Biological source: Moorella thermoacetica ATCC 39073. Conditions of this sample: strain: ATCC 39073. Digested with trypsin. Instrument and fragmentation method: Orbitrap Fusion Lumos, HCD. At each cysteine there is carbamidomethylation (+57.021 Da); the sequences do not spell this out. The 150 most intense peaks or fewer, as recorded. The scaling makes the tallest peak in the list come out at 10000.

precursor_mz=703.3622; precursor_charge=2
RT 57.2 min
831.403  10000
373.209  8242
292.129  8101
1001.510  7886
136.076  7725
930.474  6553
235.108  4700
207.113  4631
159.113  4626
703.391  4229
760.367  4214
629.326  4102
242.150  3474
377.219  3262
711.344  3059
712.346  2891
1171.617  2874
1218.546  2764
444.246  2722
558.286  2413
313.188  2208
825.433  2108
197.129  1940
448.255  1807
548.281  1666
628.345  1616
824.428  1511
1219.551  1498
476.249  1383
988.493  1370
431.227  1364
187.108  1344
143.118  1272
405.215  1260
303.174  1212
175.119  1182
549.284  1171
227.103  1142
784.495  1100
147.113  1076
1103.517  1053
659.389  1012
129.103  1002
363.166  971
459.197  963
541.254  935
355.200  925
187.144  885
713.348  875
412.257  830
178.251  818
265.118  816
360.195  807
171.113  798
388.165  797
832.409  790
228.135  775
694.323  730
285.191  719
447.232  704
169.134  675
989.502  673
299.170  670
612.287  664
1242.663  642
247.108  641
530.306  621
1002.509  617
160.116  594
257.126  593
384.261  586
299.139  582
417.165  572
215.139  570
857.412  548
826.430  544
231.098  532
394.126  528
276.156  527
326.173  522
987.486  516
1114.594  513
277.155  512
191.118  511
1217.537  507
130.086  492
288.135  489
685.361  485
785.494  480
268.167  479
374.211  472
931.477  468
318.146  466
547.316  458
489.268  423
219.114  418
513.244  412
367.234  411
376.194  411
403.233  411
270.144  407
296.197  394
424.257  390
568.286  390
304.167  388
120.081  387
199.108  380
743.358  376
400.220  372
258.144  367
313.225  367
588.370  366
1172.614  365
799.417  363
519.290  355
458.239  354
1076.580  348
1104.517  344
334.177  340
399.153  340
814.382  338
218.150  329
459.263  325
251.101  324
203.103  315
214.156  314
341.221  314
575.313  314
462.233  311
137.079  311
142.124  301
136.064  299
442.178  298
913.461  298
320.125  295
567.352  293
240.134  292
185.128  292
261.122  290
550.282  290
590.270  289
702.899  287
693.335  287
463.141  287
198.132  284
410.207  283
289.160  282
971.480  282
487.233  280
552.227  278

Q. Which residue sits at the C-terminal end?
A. K (lysine).

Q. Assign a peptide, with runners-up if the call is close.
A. YAGLAVAMANAPEK (high)

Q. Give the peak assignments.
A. 129.103 (y1-H2O) | 130.086 (y1-NH3) | 136.076 (immonium Y) | 137.079 (immonium Y 13C) | 143.118 (internal-GL-CO) | 147.113 (y1) | 171.113 (internal-GL) | 185.128 (internal-LA) | 199.108 (internal-PE-CO) | 207.113 (a2) | 227.103 (internal-PE) | 235.108 (b2) | 242.150 (internal-AGL) | 257.126 (internal-ANA) | 258.144 (y2-H2O) | 276.156 (y2) | 292.129 (b3) | 313.188 (internal-AGLA) | 341.221 (internal-GLAV) | 355.200 (y3-H2O) | 373.209 (y3) | 374.211 (y3 13C) | 377.219 (a4) | 388.165 (internal-AMAN) | 405.215 (b4) | 444.246 (y4) | 448.255 (a5) | 458.239 (b5-H2O) | 476.249 (b5) | 558.286 (y5) | 628.345 (b7-H2O) | 629.326 (y6) | 760.367 (y7) | 814.382 (y8-NH3) | 831.403 (y8) | 832.409 (y8 13C) | 930.474 (y9) | 931.477 (y9 13C) | 1001.510 (y10) | 1002.509 (y10 13C) | 1114.594 (y11) | 1171.617 (y12) | 1172.614 (y12 13C) | 1242.663 (y13)

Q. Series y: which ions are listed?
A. y1, y2, y3, y4, y5, y6, y7, y8, y9, y10, y11, y12 and y13.

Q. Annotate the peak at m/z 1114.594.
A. It is y11 at m/z 1114.594: the last 11 residues (LAVAMANAPEK), charge 1+.

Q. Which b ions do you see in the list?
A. b2, b3, b4 and b5.

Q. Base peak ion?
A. For m/z 831.403, the assignment is y8: the last 8 residues (AMANAPEK), charge 1+.